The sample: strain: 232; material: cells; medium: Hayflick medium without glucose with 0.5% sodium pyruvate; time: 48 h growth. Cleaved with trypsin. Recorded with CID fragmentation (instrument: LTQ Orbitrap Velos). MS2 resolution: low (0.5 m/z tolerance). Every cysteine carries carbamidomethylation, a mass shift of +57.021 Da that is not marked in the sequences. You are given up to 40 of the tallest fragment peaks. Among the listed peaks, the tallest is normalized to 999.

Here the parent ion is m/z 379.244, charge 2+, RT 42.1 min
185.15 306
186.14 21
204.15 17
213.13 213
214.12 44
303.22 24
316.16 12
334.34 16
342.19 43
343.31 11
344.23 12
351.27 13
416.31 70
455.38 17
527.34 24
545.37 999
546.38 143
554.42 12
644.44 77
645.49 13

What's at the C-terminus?
Residue: lysine (K).

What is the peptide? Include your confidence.
LVEIVGK - 0.99

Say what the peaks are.
a2 185.15, y2 204.15, b2 213.13, y3 303.22, b3 342.19, y4 416.31, y5-H2O 527.34, y5 545.37, y5 iso1 546.38, b5 554.42, y6 644.44, y6 iso1 645.49

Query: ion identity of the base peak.
That's y5 at m/z 545.37, in other words the last 5 residues (EIVGK), charge 1+.

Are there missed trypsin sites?
No.